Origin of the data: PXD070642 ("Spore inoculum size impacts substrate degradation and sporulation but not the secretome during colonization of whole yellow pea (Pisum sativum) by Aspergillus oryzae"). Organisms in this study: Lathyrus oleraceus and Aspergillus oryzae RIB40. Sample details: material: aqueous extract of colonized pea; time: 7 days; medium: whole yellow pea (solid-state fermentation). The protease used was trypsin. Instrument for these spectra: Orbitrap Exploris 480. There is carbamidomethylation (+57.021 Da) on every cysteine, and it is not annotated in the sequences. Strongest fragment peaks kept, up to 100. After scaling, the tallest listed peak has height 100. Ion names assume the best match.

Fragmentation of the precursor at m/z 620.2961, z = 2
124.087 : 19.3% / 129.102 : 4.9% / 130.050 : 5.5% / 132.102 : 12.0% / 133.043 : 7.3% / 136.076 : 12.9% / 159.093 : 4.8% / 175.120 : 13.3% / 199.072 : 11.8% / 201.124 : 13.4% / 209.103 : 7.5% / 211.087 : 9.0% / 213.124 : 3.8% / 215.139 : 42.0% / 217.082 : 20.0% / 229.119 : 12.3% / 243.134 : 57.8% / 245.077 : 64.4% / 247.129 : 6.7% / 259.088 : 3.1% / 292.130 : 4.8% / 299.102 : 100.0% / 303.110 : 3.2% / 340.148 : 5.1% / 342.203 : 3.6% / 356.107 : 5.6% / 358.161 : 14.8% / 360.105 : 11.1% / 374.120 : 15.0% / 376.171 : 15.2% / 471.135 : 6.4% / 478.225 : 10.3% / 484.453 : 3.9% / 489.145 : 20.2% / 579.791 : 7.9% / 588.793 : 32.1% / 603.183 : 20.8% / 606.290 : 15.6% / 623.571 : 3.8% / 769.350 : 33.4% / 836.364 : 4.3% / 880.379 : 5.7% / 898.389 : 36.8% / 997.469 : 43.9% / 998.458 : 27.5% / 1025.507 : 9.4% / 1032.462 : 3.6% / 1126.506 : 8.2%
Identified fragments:
175.120,y1 +R
478.225,y4 +TSD
606.290,y5 +Q
769.350,y6 +Y
898.389,y7 +E
997.469,y8 +V
1126.506,y9 +E
243.134,b2 +LE
342.203,b3 +V
376.171,y6-H2O²⁺
880.379,y7-H2O
215.139,a2
358.161,int. EVE
136.076,Y immonium
Match: LEVEYQTSDR, almost certain, 99%
Modified residues: none | Chemical formula: C52H82N14O21 | Calculated monoisotopic mass: 1238.5779 Da | Explained intensity: 39% | Bonds covered: 7 of 9 | Source protein: DNA, SC038 (AO090038000471, Q2U2F8) | Position in protein: 81-90 | Order not shown by the fragments: T7-D9